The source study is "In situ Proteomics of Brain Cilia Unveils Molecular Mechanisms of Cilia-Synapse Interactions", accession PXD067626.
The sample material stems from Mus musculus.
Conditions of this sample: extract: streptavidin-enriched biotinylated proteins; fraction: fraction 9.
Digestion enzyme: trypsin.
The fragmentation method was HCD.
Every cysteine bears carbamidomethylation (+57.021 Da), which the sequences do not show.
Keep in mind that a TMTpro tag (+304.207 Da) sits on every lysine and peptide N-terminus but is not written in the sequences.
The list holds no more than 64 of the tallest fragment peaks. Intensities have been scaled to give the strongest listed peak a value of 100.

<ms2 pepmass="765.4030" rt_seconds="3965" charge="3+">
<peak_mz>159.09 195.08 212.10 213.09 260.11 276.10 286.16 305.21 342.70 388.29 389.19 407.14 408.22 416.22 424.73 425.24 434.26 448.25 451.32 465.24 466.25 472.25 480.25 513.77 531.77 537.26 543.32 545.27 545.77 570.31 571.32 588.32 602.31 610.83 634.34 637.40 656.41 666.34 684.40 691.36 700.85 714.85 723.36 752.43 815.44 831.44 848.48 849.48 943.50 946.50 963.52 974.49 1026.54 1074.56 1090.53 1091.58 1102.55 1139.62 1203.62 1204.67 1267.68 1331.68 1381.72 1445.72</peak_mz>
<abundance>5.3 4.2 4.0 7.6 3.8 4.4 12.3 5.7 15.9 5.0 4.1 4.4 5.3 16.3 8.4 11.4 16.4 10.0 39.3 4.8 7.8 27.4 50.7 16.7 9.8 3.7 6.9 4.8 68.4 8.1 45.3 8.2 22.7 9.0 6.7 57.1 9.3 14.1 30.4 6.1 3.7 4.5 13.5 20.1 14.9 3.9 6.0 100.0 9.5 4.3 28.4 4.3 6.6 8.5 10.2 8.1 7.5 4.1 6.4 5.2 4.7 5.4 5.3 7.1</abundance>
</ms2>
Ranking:
  EHIMQM[+15.9949]LQNPDWK | 95%
Formula: C89[13C]14H162N22[15N]4O28S2 | Monoisotopic mass: 2293.1844 Da | Mass error: +1.2 ppm | Backbone bonds with an ion: 12 of 12 | Protein: Importin-5 (Ipo5, Q8BKC5) | Precursor neutral mass: 2293.187 Da | Order not shown by the fragments: none
Fragment assignments:
451.32 → y1+
637.40 → y2+
752.43 → y3+
849.48 → y4+
425.24 → y4++
963.52 → y5+
1091.58 → y6+
1204.67 → y7+
434.26 → b1+
571.32 → b2+
286.16 → b2++
684.40 → b3+
342.70 → b3++
815.44 → b4+
408.22 → b4++
943.50 → b5+
472.25 → b5++
1090.53 → b6+
545.77 → b6++
1203.62 → b7+
602.31 → b7++
1331.68 → b8+
666.34 → b8++
1445.72 → b9+
723.36 → b9++
946.50 → y5-NH3+
1074.56 → y6-NH3+
1026.54 → b6-CH4SO+
537.26 → b6-NH3++
1139.62 → b7-CH4SO+
1267.68 → b8-CH4SO+
1381.72 → b9-CH4SO+
714.85 → b9-NH3++
543.32 → a2+
656.41 → a3+
212.10 → internal-NP
213.09 → internal-PD
260.11 → internal-MQ
276.10 → internal-QM[+15.9949]
389.19 → internal-QM[+15.9949]L
407.14 → internal-MQM[+15.9949]
159.09 → Imm-W
305.21 → intact tag